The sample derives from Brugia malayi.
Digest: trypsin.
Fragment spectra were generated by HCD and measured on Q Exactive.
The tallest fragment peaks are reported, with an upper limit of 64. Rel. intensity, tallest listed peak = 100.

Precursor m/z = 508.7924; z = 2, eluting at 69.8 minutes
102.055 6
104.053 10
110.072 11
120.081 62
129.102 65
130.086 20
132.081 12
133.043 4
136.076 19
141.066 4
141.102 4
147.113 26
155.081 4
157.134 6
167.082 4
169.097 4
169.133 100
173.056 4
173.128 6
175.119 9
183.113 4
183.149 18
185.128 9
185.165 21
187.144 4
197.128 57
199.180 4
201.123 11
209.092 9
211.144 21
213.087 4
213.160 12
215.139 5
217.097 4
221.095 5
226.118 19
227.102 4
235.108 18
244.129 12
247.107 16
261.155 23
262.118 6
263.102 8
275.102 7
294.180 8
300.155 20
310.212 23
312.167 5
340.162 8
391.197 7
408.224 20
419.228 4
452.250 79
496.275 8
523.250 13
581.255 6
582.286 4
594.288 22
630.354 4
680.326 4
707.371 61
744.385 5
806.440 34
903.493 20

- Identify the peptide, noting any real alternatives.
    IPVLADFNK (99%)

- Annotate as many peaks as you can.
  - 147.113: y1 +K
- 261.155: y2 +N
- 408.224: y3 +F
- 523.250: y4 +D
- 594.288: y5 +A
- 707.371: y6 +L
- 806.440: y7 +V
- 903.493: y8 +P
- 452.250: y8++
- 211.144: b2 +IP
- 310.212: b3 +V
- 129.102: y1-H2O
- 130.086: y1-NH3
- 244.129: y2-NH3
- 391.197: y3-NH3
- 183.149: a2
- 157.134: internal LA-CO
- 169.133: internal PV-CO
- 185.128: internal LA
- 185.165: internal VL-CO
- 197.128: internal PV
- 213.160: internal VL
- 235.108: internal DF-CO
- 262.118: internal FN
- 263.102: internal DF
- 300.155: internal LAD
- 496.275: internal PVLAD
- 120.081: imm F